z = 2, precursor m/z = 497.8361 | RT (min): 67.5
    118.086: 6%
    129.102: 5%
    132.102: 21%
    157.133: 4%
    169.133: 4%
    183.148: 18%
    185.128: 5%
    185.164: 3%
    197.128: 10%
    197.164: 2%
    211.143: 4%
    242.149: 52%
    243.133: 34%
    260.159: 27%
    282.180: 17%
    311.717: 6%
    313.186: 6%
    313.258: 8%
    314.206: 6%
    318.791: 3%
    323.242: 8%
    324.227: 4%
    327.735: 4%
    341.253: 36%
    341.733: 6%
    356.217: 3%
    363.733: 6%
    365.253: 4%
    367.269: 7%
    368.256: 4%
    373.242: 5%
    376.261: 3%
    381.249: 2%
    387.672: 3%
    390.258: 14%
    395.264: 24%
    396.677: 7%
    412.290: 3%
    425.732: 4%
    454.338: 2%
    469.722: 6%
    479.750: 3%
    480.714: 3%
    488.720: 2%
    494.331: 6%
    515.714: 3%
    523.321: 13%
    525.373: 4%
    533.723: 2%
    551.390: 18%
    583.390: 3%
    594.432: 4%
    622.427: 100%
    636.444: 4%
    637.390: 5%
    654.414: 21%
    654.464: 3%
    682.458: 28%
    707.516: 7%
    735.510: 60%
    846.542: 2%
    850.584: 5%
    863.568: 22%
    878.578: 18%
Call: KIVPIAIQL
Posterior probability: 99%
PTMs: none; Calculated monoisotopic mass: 993.6587 Da; Matched intensity: 73%; Backbone bonds with an ion: 5 of 8; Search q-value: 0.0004; Organism: Homo sapiens; Neutral mass: 993.658 Da; Stretches of unproven order: K1-V3, P4-I5
Explained peaks: 622.427 b6; 735.510 b7; 242.149 y2-H2O; 341.253 b3; 243.133 y2-NH3; 260.159 y2; 395.264 internal-PIAI; 863.568 b8; 132.102 y1; 654.414 y6; 551.390 b5; 282.180 internal-PIA; 523.321 internal-PIAIQ; 197.128 internal-VP; 313.258 a3; 323.242 b3-H2O; 707.516 a7; 311.717 b6 2+; 313.186 internal-AIQ; 373.242 y3; 185.128 internal-IA; 637.390 y6-NH3; 594.432 a6; 368.256 b7 2+; 157.133 internal-IA-CO; 211.143 b4-NH3 2+; 169.133 internal-VP-CO; 324.227 b3-NH3; 356.217 y3-NH3; 381.249 internal-VPIA; 846.542 b8-NH3
Probably mixed in: SLIRIVPVV, charge 2, m/z 498.33; its peaks: 118.086 y1; 314.206 b3; 583.390 b5; 682.458 b6; 878.578 b8

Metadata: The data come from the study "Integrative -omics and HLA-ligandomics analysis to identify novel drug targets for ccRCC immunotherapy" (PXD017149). Sample from Homo sapiens. Recorded for this sample: material: tumor tissue; clinical group: clear cell renal cell carcinoma; extract: HLA class I peptides (W6/32 immunoprecipitation). Protease digestion: not performed. The peptide ions were fragmented by HCD; the mass spectrometer was LTQ Orbitrap.